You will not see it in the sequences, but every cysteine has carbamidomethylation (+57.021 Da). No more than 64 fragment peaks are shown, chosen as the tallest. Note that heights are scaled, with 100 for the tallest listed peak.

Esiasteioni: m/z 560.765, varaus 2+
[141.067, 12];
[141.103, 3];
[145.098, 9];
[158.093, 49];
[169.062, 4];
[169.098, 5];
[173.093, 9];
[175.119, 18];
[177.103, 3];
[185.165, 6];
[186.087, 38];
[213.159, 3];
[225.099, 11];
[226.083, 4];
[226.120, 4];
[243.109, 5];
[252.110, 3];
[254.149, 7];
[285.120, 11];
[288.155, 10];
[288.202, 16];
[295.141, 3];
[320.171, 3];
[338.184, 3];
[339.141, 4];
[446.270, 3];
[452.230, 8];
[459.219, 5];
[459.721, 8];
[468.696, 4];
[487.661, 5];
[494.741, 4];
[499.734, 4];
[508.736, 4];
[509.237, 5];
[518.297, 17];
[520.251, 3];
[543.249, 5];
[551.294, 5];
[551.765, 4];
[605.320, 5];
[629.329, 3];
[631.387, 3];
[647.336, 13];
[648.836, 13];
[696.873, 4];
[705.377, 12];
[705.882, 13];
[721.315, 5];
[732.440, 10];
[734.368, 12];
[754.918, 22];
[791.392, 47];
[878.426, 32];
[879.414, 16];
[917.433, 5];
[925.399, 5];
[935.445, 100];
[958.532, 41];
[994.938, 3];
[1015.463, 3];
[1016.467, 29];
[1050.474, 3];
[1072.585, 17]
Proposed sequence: NAGSGSETQ(+0.98)LR, 99%
Mods: deamidation on Q9
Calculated monoisotopic mass: 1119.5156 Da
Bond coverage: 8 of 10
Protein match: Nucleolar MIF4G domain-containing protein 1 (NOM1, Q5C9Z4)
Species: Homo sapiens
Observed mass: 1119.515 Da
Order taken from the database: N1-A2, T8-Q9
Peak assignments: 158.093 a2 | 169.062 b2-NH3 | 175.119 y1 | 186.087 b2 | 225.099 b3-H2O | 226.083 b3-NH3 | 243.109 b3 | 288.202 y2 | 459.219 y9-H2O^2+ | 494.741 y10-H2O^2+ | 518.297 y4 | 551.765 precursor-H2O^2+ | 629.329 y5-H2O | 647.336 y5 | 734.368 y6 | 791.392 y7 | 878.426 y8 | 917.433 y9-H2O | 935.445 y9

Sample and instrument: The specimen is from Homo sapiens. The peptides result from digestion with trypsin. Precursor fragmentation: HCD.